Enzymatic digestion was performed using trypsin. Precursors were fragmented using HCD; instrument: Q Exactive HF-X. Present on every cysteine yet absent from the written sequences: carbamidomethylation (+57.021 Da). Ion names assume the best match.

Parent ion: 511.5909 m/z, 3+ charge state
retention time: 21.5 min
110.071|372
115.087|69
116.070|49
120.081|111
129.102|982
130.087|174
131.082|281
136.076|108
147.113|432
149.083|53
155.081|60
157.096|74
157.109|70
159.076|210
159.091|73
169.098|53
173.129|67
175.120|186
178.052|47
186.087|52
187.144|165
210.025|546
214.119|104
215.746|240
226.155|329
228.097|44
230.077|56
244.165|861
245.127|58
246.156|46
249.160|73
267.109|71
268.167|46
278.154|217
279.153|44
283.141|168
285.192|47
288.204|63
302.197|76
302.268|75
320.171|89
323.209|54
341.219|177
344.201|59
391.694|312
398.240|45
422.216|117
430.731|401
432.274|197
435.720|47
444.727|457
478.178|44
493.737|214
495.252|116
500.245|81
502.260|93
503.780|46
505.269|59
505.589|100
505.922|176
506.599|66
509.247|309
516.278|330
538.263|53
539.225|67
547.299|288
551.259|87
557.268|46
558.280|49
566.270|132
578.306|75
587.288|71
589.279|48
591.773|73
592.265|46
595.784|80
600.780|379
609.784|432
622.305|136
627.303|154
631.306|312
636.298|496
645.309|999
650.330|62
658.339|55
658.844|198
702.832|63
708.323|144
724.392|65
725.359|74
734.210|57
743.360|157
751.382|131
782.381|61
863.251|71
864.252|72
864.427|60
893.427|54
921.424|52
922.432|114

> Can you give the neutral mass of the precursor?
1531.751 Da [(m/z − 1.00728) × 3].

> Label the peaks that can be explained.
147.113 = y1 | 244.165 = y2 | 516.278 = y6 | 782.381 = y8 | 391.694 = y8++ | 493.737 = y10++ | 551.259 = y11++ | 432.274 = b3 | 547.299 = b4 | 751.382 = b6 | 444.727 = b7++ | 509.247 = b8++ | 566.270 = b10++ | 609.784 = b11++ | 129.102 = y1-H2O | 130.087 = y1-NH3 | 226.155 = y2-H2O | 627.303 = y7-H2O | 587.288 = b5-NH3 | 435.720 = b7-H2O++ | 500.245 = b8-H2O++ | 557.268 = b10-H2O++ | 600.780 = b11-H2O++ | 636.298 = b12-H2O++ | 505.589 = p-H2O+++ | 505.922 = p-NH3+++ | 131.082 = SA-CO internal | 159.076 = SA internal | 169.098 = AP internal | 267.109 = HE internal | 110.071 = immonium H | 120.081 = immonium F

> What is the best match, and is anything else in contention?
- RFKN(deam)GFHEGGSAPK (confident, 99%)

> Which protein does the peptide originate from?
Ribosomal protein L37 (Esi_0108_0010, D7FHF6), residues 73 to 86.

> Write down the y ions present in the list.
y1, y2, y6, y8, y10 and y11.